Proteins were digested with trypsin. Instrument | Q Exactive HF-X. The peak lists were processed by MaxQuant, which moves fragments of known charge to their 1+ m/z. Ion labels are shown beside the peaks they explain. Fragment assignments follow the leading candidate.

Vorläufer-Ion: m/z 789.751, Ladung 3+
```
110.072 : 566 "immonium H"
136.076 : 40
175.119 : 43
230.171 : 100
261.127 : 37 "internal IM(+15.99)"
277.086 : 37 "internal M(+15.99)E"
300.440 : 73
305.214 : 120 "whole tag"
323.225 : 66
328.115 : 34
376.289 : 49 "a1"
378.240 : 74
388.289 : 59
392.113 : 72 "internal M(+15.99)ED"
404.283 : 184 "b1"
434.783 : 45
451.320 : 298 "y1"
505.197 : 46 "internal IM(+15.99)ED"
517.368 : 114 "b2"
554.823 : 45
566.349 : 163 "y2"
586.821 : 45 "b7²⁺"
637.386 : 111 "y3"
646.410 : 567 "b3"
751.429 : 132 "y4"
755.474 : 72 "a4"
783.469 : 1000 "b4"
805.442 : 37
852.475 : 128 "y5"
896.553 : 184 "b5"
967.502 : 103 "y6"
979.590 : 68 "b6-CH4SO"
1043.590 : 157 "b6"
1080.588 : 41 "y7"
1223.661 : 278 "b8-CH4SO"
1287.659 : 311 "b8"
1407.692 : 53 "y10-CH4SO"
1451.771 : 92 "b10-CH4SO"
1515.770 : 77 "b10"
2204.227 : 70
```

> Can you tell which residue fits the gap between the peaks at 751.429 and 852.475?
A difference of 101.046 is observed; it matches threonine (T), residue mass 101.048.

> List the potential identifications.
(+304.21)-VIEHIM(+15.99)EDLDTNADK(+304.21)
Reliability: confident

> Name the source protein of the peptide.
Protein S100-A9 (S100A9, P06702), residues 58 to 72.

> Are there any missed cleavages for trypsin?
The peptide contains none.